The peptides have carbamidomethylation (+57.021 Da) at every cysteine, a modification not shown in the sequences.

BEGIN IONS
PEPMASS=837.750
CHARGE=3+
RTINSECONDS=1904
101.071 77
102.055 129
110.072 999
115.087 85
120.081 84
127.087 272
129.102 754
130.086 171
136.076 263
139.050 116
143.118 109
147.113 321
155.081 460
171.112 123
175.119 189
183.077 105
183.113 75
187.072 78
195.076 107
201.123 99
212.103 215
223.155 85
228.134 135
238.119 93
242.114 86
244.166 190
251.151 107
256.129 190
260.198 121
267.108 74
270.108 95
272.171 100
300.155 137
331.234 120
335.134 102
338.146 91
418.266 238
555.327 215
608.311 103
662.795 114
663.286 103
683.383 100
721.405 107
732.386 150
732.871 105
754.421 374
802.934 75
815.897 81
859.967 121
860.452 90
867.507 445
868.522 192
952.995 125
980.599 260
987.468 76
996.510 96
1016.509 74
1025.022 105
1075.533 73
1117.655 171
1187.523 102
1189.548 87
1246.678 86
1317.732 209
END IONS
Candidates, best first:
1) [Acetyl]-M[Oxidation]TATGSGENSTVAEHLIAQHSAIK (highly likely)
PTMs: acetylation on the N-terminus and oxidation on M1 | Chemical formula: C104H171N31O39S | Monoisotopic mass: 2510.2071 Da | Intensity explained: 60% | Bond coverage: 18 of 23 | Source protein: COP9 signalosome complex subunit 6 (COPS6, Q7L5N1) | Residues whose order the peaks leave open: M1-A3, G7-E8, S10-V12
What each peak is: 110.07 is immonium H, 129.10 is y1-H2O, 867.51 is y8, 754.42 is y7, 147.11 is y1, 980.60 is y9, 418.27 is y4, 555.33 is y5, 1317.73 is y12, 1117.66 is y10, 130.09 is y1-NH3, 300.16 is int VAE, 102.06 is immonium E, 953.00 is y18^2, 171.11 is int VA, 260.20 is y2, 859.97 is y16^2, 331.23 is y3, 143.12 is int VA-CO, 251.15 is int HL, 1025.02 is y20^2, 683.38 is y6, 201.12 is y4-NH3^2, 996.51 is y19^2, 338.15 is int AEH, 1246.68 is y11, 223.16 is int HL-CO, 187.07 is int GE, 101.07 is immonium Q, 802.93 is y15^2, 1016.51 is y20-NH3^2, 267.11 is int EH, 1075.53 is y21^2

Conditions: In terms of species, the sample is from Homo sapiens. Breast tumor biopsy proteomes were interpreted against reference proteome profiles of primary mammary fibroblasts (quiescent, TGFβ- or IL-1β-treated) and of a breast carcinoma cell line. This dataset holds the reference profile of untreated ZR-75-1 breast cancer cells, cytoplasmic fraction, analysed by label-free shotgun proteomics. The sample: strain: ZR-75-1; material: cultured breast cancer cells; health: breast carcinoma cell line; method: label-free LC-MS/MS, Q Exactive. Digestion enzyme: trypsin. Ions fragmented via HCD.